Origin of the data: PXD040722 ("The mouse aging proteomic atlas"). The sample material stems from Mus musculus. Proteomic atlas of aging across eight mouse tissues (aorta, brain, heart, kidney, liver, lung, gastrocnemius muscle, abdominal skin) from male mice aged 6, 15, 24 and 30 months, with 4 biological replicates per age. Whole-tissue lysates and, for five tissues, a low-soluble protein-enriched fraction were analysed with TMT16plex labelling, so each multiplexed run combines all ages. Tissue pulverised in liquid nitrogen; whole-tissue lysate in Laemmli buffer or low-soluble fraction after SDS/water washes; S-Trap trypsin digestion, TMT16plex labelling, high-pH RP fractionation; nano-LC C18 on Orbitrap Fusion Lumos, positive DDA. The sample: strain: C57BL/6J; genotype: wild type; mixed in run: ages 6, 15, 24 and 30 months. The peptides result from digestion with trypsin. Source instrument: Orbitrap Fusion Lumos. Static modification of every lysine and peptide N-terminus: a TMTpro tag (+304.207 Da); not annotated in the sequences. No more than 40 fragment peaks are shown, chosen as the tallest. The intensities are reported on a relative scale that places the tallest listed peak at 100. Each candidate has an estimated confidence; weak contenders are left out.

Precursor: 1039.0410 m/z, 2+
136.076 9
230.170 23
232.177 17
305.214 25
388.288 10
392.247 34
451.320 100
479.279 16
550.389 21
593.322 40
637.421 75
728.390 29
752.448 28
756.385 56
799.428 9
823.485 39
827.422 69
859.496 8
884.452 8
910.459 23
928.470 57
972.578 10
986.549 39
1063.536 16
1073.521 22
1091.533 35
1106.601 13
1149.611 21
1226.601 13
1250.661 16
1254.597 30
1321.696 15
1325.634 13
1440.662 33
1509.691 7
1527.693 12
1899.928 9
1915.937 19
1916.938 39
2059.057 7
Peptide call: SSNYATYYADSVK (confidence 0.99)
Modified residues: only the fixed ones; Formula: C81[13C]14H143N17[15N]4O30; Precursor mass error: +0.7 ppm; Matched intensity: 85%; Cleavages seen: 12 of 12; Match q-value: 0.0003
Peak assignments: y1 at 451.32 | y2 at 550.39 | y3 at 637.42 | y4 at 752.45 | y5 at 823.49 | y6 at 986.55 | y7 at 1149.61 | y8 at 1250.66 | y9 at 1321.70 | b1 at 392.25 | b2 at 479.28 | b3 at 593.32 | b4 at 756.39 | b5 at 827.42 | b6 at 928.47 | b7 at 1091.53 | b8 at 1254.60 | b9 at 1325.63 | b10 at 1440.66 | b11 at 1527.69 | b6-18 at 910.46 | b7-18 at 1073.52 | b11-18 at 1509.69 | a4 at 728.39 | a5 at 799.43 | a7 at 1063.54 | a8 at 1226.60 | imm Y at 136.08 | intact tag at 305.21